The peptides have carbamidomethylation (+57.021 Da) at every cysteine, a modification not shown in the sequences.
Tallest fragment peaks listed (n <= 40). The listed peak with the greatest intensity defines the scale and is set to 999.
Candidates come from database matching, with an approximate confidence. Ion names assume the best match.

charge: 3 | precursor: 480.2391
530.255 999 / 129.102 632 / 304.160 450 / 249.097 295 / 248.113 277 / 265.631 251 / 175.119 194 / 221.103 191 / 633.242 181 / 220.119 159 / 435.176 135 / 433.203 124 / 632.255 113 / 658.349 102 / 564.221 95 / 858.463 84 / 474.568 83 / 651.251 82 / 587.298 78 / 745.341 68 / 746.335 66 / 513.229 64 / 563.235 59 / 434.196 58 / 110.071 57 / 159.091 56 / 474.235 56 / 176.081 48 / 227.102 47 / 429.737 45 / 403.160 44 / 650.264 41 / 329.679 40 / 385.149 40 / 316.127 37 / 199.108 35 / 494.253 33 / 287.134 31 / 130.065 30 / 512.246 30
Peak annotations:
ion	m/z
immonium H	110.071
immonium W	159.091
y(1)	175.119
int(PE-CO)	199.108
int(PE)	227.102
b(2)-H2O	248.113
b(2)-NH3	249.097
y(4)++	265.631
y(2)-NH3	287.134
y(2)	304.160
int(WE)	316.127
y(5)++	329.679
int(WES-H2O)	385.149
int(WES)	403.160
y(7)++	429.737
y(3)	433.203
b(3)-H2O	434.196
b(3)-NH3	435.176
parent-H2O+++	474.235
parent-NH3+++	474.568
y(8)++	494.253
y(4)-H2O	512.246
y(4)-NH3	513.229
y(4)	530.255
b(4)-H2O	563.235
b(4)-NH3	564.221
y(9)++	587.298
b(5)-H2O	650.264
b(5)-NH3	651.251
y(5)	658.349
y(7)	858.463
Possible identities:
- QHWESLKPEER (prob. 99%)
Calculated monoisotopic mass: 1437.7001 Da
Matched intensity: 73%
Bond coverage: 8 of 10
Measured neutral mass: 1437.695 Da
Order taken from the database: Q1-H2, S5-L6

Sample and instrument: In terms of species, the sample is from Homo sapiens. Tandem mass spectra were obtained by HCD.